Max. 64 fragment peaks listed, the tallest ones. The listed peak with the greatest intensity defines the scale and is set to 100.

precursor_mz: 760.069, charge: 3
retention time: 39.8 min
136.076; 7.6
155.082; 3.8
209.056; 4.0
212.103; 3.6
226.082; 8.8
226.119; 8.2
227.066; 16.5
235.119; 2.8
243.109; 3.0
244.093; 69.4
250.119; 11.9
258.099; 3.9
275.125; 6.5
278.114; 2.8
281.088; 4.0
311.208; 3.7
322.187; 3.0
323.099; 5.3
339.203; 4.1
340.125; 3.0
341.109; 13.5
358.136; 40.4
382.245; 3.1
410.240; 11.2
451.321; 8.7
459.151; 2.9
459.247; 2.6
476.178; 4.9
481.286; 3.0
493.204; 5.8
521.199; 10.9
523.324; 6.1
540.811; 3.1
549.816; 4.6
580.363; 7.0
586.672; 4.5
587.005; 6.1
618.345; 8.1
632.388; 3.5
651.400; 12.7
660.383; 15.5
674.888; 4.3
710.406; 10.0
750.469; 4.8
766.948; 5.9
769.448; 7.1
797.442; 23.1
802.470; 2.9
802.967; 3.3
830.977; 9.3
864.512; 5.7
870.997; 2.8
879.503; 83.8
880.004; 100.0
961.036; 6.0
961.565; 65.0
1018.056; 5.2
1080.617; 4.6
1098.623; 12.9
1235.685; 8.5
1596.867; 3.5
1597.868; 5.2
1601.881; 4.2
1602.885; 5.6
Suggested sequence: DQNYPGAIAIHHPNVAEK(tmtpro)
Assignment confidence: 0.99
Modified residues: a TMTpro tag on K18; Chemical formula: C95[13C]7H157N27[15N]2O30; Monoisotopic mass: 2277.1827 Da; Intensity explained: 85%; Protein match: Protease 1 (P15636); Position in protein: 343-360; Precursor neutral mass: 2277.185 Da; Order not fixed by the main ion series: D1-Q2
Assigned peaks:
immonium Y	136.08
int. PG	155.08
int. PN	212.10
b2-18	226.08
int. PGA	226.12
b2-17	227.07
int. HP	235.12
int. QN	243.11
b2	244.09
int. NY-28	250.12
int. HH	275.13
int. NY	278.11
int. AIH	322.19
int. PGAI	339.20
b3-18	340.13
b3-17	341.11
b3	358.14
int. PGAIA	410.24
y1	451.32
int. AIHH	459.25
y6^2	481.29
a4	493.20
b4	521.20
int. PGAIAI	523.32
y7-18^2	540.81
y7^2	549.82
y2	580.36
y8^2	618.35
y3	651.40
y9^2	674.89
y10^2	710.41
y4	750.47
y11^2	766.95
y12^2	802.47
y12^2+i	802.97
y13^2	830.98
y5	864.51
y14-17^2	871.00
y14^2	879.50
y14^2+i	880.00
y15^2	961.04
y6	961.57
y16^2	1018.06
y7-18	1080.62
y7	1098.62
y8	1235.69

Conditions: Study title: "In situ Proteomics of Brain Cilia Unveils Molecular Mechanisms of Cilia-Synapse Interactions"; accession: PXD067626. The sample was taken from Mus musculus. Sample conditions: extract: streptavidin-enriched biotinylated proteins; fraction: fraction 4. Protease for the digest: trypsin. Dissociation method: HCD.